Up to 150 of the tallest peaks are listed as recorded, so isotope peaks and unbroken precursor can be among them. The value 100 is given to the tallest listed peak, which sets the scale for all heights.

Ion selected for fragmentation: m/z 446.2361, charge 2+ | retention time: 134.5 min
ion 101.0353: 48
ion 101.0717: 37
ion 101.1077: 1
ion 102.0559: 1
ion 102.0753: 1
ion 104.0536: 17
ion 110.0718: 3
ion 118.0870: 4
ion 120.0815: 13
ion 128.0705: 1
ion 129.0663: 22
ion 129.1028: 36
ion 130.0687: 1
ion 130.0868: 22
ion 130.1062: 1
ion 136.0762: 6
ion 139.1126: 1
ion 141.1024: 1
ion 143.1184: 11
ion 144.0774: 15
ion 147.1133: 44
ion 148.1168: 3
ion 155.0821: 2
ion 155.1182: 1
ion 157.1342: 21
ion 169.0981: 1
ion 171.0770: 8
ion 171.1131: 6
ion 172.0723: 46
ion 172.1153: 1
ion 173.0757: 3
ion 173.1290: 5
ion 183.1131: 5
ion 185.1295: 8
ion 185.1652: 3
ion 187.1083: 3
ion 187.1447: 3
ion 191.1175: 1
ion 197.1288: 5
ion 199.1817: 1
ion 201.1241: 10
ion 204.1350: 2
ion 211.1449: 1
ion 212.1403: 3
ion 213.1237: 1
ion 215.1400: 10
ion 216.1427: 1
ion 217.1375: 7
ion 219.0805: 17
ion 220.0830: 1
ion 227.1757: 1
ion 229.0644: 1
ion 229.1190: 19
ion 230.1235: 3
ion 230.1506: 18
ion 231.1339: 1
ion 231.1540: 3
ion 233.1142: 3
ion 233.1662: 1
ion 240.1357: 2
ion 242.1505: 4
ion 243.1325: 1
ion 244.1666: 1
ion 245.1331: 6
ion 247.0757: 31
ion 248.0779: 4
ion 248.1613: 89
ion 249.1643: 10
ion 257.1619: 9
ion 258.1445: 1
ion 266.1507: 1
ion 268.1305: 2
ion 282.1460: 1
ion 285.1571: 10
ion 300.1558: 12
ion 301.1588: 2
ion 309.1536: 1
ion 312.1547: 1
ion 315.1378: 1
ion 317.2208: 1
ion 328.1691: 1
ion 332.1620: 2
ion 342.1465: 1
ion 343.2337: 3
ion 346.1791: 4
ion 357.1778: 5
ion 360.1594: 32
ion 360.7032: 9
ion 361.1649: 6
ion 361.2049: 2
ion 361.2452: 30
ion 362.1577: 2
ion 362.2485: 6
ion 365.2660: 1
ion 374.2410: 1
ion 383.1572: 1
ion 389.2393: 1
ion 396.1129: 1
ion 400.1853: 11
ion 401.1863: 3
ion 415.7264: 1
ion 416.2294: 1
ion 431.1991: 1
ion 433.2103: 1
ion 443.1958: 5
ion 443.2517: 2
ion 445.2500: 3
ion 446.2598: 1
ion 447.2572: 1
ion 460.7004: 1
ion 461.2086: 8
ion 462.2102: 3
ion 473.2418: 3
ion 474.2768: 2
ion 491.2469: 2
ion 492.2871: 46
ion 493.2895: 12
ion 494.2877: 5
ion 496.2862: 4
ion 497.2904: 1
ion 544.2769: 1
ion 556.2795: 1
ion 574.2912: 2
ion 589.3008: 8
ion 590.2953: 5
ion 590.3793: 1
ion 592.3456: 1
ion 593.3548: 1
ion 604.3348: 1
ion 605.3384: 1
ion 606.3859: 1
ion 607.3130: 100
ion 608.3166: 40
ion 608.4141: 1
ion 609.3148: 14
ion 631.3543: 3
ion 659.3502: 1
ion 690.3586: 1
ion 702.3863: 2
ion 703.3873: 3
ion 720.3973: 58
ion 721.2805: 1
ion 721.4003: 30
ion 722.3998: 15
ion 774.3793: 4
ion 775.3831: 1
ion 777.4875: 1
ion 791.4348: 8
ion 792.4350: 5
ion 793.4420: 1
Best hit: (carb)-GALDMLTK
Estimated confidence: 0.99
Mods: carbamylation on the N-terminus | Chemical formula: C37H66N10O13S | Monoisotopic mass: 890.4532 Da | Mass error: +5.0 ppm | Explained intensity: 80% | Source protein: L-xylulose reductase (DCXR, Q7Z4W1) | Protein positions: 154-161 | Taxon: Homo sapiens | Measured neutral mass: 890.458 Da
Fragment matches: b1 101.0353 | K immonium 101.1077 | M immonium 104.0536 | y1-H2O 129.1028 | y1-NH3 130.0868 | y1-H2O M+1 130.1062 | a2 144.0774 | y1 147.1133 | y1 M+1 148.1168 | internal AL-CO 157.1342 | b2 172.0723 | b2 M+1 173.0757 | internal AL 185.1295 | internal LT-CO 187.1447 | internal LT-H2O 197.1288 | internal LD-CO 201.1241 | internal LT 215.1400 | internal LT M+1 216.1427 | internal ML-CO 217.1375 | internal DM-CO 219.0805 | internal DM-CO M+1 220.0830 | internal LD 229.1190 | internal LD M+1 230.1235 | y2-H2O 230.1506 | y2-NH3 231.1339 | y2-H2O M+1 231.1540 | internal ML 245.1331 | internal DM 247.0757 | internal DM M+1 248.0779 | y2 248.1613 | y2 M+1 249.1643 | a3 257.1619 | b3 285.1571 | internal ALD 300.1558 | internal ALD M+1 301.1588 | internal MLT-H2O 328.1691 | y3-H2O 343.2337 | internal MLT 346.1791 | internal LDM 360.1594 | y6++ 360.7032 | internal LDM M+1 361.1649 | y6++ M+1 361.2049 | y3 361.2452 | y3 M+1 362.2485 | b4 400.1853 | b4 M+1 401.1863 | internal ALDM 431.1991 | internal DMLT 461.2086 | internal DMLT M+1 462.2102 | internal LDML 473.2418 | y4-H2O 474.2768 | y4 492.2871 | y4 M+1 493.2895 | y5-H2O 589.3008 | y5 607.3130 | y5 M+1 608.3166 | y5 M+2 609.3148 | y6-H2O 702.3863 | y6 720.3973 | y6 M+1 721.4003 | y6 M+2 722.3998 | y7 791.4348 | y7 M+1 792.4350 | y7 M+2 793.4420

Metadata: The sample was prepared from Homo sapiens. Conditions of this sample: method: Q Exactive, LC-MS/MS. The digest was prepared with trypsin. Acquired with HCD fragmentation.